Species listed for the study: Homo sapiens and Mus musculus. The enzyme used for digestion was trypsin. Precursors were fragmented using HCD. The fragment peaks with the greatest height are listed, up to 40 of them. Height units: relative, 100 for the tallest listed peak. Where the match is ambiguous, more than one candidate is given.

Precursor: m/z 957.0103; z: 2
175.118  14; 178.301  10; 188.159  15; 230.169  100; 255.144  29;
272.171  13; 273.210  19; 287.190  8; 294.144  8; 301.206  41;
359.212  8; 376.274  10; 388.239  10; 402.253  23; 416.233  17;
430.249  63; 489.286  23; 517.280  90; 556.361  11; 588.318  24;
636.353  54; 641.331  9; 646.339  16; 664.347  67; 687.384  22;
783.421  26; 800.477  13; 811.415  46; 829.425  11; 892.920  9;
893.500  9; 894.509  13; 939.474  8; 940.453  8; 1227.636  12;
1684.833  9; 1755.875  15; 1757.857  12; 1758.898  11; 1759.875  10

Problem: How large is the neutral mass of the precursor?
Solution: The expression (m/z − 1.00728) × 2 evaluates to 1912.006 Da.

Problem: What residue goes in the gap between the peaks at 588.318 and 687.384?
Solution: The spacing comes out at 99.066. That corresponds to valine (V), residue mass 99.068.

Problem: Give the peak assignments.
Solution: 175.118 [y1], 272.171 [y2], 641.331 [y7], 287.190 [b1], 416.233 [b2], 517.280 [b3], 588.318 [b4], 687.384 [b5], 800.477 [b6], 255.144 [y2-NH3], 388.239 [a2], 489.286 [a3], 230.169 [intact tag]

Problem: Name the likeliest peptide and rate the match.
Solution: [TMT6plex]-GETAVLQC[Carbamidomethyl]IAGGSPAPR, probability 99%